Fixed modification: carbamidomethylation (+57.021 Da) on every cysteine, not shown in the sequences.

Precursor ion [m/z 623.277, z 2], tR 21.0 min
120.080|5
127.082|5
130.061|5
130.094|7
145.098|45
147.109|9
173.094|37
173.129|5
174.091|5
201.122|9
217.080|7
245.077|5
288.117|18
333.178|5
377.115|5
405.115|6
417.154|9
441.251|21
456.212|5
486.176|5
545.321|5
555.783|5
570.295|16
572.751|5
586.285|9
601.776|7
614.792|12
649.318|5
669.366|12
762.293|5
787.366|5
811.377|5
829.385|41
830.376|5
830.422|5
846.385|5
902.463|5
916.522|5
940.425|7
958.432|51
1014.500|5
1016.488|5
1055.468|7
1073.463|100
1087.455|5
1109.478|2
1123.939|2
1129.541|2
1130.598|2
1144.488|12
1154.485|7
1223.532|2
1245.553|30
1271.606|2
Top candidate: TADECVEFFK (prob. 99%)
Modifications: only the fixed ones; Explained intensity: 66%; Cleavages seen: 7 of 9; Order taken from the database: F8-K10
Ion assignments: Imm-F (120.080) | a2 (145.098) | b2 (173.094) | int(DE-CO) (217.080) | int(DE) (245.077) | b3 (288.117) | b4 (417.154) | y3 (441.251) | y4 (570.295) | y9(2+) (572.751) | y5 (669.366) | y6-H2O (811.377) | y6 (829.385) | y7-H2O (940.425) | y7 (958.432) | y8-H2O (1055.468) | y8 (1073.463) | y9 (1144.488)

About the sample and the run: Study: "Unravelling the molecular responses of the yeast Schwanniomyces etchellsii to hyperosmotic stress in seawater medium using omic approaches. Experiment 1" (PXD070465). Sample conditions: organism: Schwanniomyces etchellsii; strain: CECT 11406; material: yeast cells. Proteolysis: trypsin. The measurements were made on TripleTOF 6600+.